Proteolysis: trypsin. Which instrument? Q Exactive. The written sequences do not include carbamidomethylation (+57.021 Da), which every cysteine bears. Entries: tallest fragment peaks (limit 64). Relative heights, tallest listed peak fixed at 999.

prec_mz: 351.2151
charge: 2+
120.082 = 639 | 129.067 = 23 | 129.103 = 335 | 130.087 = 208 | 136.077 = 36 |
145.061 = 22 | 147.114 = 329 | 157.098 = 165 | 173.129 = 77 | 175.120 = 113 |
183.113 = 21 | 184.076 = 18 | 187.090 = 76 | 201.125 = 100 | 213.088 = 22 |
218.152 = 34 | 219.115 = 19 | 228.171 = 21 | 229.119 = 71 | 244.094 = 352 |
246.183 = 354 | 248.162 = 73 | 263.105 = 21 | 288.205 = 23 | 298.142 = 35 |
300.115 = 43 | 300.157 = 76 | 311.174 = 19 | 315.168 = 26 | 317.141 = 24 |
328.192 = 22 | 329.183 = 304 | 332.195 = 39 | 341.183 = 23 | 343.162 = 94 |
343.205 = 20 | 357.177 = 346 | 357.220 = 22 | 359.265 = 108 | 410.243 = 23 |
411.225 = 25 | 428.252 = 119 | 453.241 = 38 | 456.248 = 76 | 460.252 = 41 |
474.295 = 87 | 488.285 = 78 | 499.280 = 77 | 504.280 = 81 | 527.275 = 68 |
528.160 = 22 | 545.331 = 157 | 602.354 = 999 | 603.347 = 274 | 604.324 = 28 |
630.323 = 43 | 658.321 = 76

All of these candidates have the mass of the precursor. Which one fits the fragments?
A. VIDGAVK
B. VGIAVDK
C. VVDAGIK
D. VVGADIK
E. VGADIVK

Answer: E
Matched fragment ions of the b and y series: 5 for A, 4 for B, 2 for C, 2 for D and 9 for E.

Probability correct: 99%
Annotated peaks: [(129.067, "GA internal"), (129.103, "a2"), (130.087, "y1-NH3"), (147.114, "y1"), (157.098, "b2"), (201.125, "DI-CO internal"), (228.171, "y2-H2O"), (229.119, "DI internal"), (244.094, "GAD internal"), (246.183, "y2"), (300.157, "ADI internal"), (315.168, "a4"), (343.162, "b4"), (357.177, "GADI internal"), (359.265, "y3"), (428.252, "a5"), (456.248, "b5"), (474.295, "y4"), (545.331, "y5"), (602.354, "y6")]